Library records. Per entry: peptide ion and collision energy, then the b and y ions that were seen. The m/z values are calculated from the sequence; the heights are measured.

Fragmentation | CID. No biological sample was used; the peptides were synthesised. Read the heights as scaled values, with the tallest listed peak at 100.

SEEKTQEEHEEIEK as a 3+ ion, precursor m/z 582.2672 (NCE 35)
• pic 195.123 / 0.8 = y3++
• pic 217.082 / 16.6 = b2
• pic 276.155 / 3.7 = y2
• pic 324.166 / 0.3 = y5++
• pic 346.124 / 4.1 = b3
• pic 352.167 / 0.2 = b6++
• pic 389.239 / 5.4 = y3
• pic 392.695 / 18.0 = y6++
• pic 416.688 / 1.5 = b7++
• pic 457.217 / 19.3 = y7++
• pic 474.219 / 1.7 = b4
• pic 481.209 / 1.3 = b8++
• pic 518.282 / 8.2 = y4
• pic 521.738 / 3.7 = y8++
• pic 549.739 / 16.0 = b9++
• pic 575.267 / 3.7 = b5
• pic 585.767 / 0.2 = y9++
• pic 614.260 / 6.9 = b10++
• pic 636.291 / 36.9 = y10++
• pic 647.325 / 18.0 = y5
• pic 678.781 / 33.8 = b11++
• pic 700.339 / 40.8 = y11++
• pic 703.326 / 2.7 = b6
• pic 735.323 / 19.6 = b12++
• pic 764.860 / 100.0 = y12++
• pic 784.384 / 13.9 = y6
• pic 799.844 / 56.0 = b13++
• pic 829.381 / 5.4 = y13++
• pic 832.368 / 17.5 = b7
• pic 913.426 / 4.6 = y7
• pic 961.411 / 7.5 = b8
• pic 1042.469 / 2.4 = y8
• pic 1098.470 / 1.3 = b9
• pic 1170.527 / 0.5 = y9
• pic 1227.512 / 0.8 = b10
• pic 1271.575 / 1.6 = y10
• pic 1356.555 / 0.4 = b11

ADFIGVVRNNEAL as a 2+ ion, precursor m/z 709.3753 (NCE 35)
• pic 203.139 / 1.0 = y2
• pic 332.182 / 1.0 = y3
• pic 334.140 / 11.8 = b3
• pic 446.225 / 1.1 = y4
• pic 447.224 / 9.0 = b4
• pic 486.267 / 1.4 = y9++
• pic 504.245 / 5.3 = b5
• pic 542.809 / 4.2 = y10++
• pic 543.788 / 5.8 = b10++
• pic 560.267 / 5.0 = y5
• pic 603.314 / 23.1 = b6
• pic 608.309 / 39.7 = b11++
• pic 616.343 / 9.0 = y11++
• pic 643.828 / 100.0 = b12++
• pic 673.857 / 0.5 = y12++
• pic 702.382 / 1.1 = b7
• pic 716.369 / 29.2 = y6
• pic 815.437 / 38.6 = y7
• pic 858.483 / 15.3 = b8
• pic 914.505 / 8.3 = y8
• pic 971.527 / 45.5 = y9
• pic 972.526 / 20.5 = b9
• pic 1084.611 / 3.8 = y10
• pic 1086.569 / 5.5 = b10
• pic 1215.612 / 12.4 = b11
• pic 1231.679 / 0.2 = y11
• pic 1286.649 / 1.5 = b12
• pic 1346.706 / 0.1 = y12

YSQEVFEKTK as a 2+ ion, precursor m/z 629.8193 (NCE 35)
• pic 248.160 / 15.9 = y2
• pic 251.103 / 8.0 = b2
• pic 376.221 / 33.4 = y6++
• pic 376.255 / 33.4 = y3
• pic 379.161 / 6.1 = b3
• pic 440.742 / 1.1 = y7++
• pic 504.772 / 21.2 = y8++
• pic 505.298 / 40.5 = y4
• pic 506.243 / 10.7 = b8++
• pic 508.204 / 21.2 = b4
• pic 548.288 / 91.6 = y9++
• pic 607.272 / 19.6 = b5
• pic 652.366 / 100.0 = y5
• pic 751.435 / 75.8 = y6
• pic 754.341 / 7.3 = b6
• pic 880.477 / 74.6 = y7
• pic 883.383 / 15.3 = b7
• pic 1008.536 / 26.5 = y8
• pic 1011.478 / 7.0 = b8
• pic 1095.568 / 14.0 = y9
• pic 1112.526 / 21.2 = b9

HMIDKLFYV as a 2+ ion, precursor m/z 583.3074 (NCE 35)
• pic 249.112 / 1.5 = b4++
• pic 269.107 / 51.1 = b2
• pic 281.150 / 25.6 = y2
• pic 313.160 / 1.0 = b5++
• pic 335.202 / 1.8 = y5++
• pic 369.702 / 3.6 = b6++
• pic 382.191 / 10.1 = b3
• pic 392.716 / 0.5 = y6++
• pic 428.218 / 7.2 = y3
• pic 443.236 / 15.0 = b7++
• pic 449.258 / 3.1 = y7++
• pic 497.218 / 15.1 = b4
• pic 524.768 / 100.0 = b8++
• pic 541.302 / 5.1 = y4
• pic 625.313 / 8.6 = b5
• pic 669.397 / 7.5 = y5
• pic 738.397 / 12.4 = b6
• pic 784.424 / 14.6 = y6
• pic 885.465 / 41.1 = b7
• pic 897.508 / 71.2 = y7
• pic 1028.548 / 24.6 = y8
• pic 1048.528 / 6.3 = b8

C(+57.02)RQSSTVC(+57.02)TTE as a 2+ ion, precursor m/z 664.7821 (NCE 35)
• pic 249.108 / 13.4 = y2
• pic 310.134 / 0.1 = b5++
• pic 317.139 / 3.4 = b2
• pic 350.156 / 10.2 = y3
• pic 410.193 / 1.1 = b7++
• pic 445.198 / 3.7 = b3
• pic 490.208 / 2.7 = b8++
• pic 510.186 / 61.8 = y4
• pic 532.230 / 19.5 = b4
• pic 540.732 / 9.2 = b9++
• pic 584.767 / 0.7 = y10++
• pic 591.255 / 33.4 = b10++
• pic 609.255 / 9.7 = y5
• pic 619.262 / 13.2 = b5
• pic 710.303 / 6.3 = y6
• pic 720.309 / 15.1 = b6
• pic 797.335 / 5.2 = y7
• pic 819.378 / 100.0 = b7
• pic 884.367 / 2.6 = y8
• pic 979.408 / 37.8 = b8
• pic 1012.425 / 4.3 = y9
• pic 1080.456 / 27.2 = b9
• pic 1181.504 / 2.3 = b10